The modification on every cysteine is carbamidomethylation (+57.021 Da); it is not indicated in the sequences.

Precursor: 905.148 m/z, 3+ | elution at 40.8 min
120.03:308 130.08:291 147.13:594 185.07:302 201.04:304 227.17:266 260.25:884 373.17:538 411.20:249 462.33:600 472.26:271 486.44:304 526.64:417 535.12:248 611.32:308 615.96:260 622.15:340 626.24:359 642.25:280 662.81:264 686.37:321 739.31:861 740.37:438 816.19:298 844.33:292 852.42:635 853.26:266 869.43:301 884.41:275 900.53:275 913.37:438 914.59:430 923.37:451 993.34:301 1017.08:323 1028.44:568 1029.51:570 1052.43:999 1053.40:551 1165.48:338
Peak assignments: 120.03 immonium F; 130.08 y1-NH3+; 147.13 y1+; 260.25 y2+; 373.17 y3+; 462.33 b8++; 486.44 y4+; 526.64 b9++; 626.24 b5+; 662.81 b12++; 739.31 b6+; 740.37 b6+ M+1; 852.42 b7+; 853.26 b7+ M+1; 913.37 y8+; 923.37 b8+; 1028.44 y9+; 1052.43 b9+; 1053.40 b9+ M+1; 1165.48 b10+
Top hit: HLLDFLLAELGTSGSMDGNQQLIIK
Confidence: 99%
Modifications: none; Elemental formula: C120H197N31O38S; Theoretical neutral mass: 2712.4157 Da; Matched intensity: 62%; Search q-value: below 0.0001; Measured neutral mass: 2712.422 Da

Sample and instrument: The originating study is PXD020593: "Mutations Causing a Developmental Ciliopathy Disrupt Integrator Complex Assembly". The study covers Drosophila melanogaster and Homo sapiens. Conditions of this sample: strain: S2. The sample was digested using trypsin. The mass spectrometer was Orbitrap Fusion. Expect fragment mass errors of up to 0.5 m/z.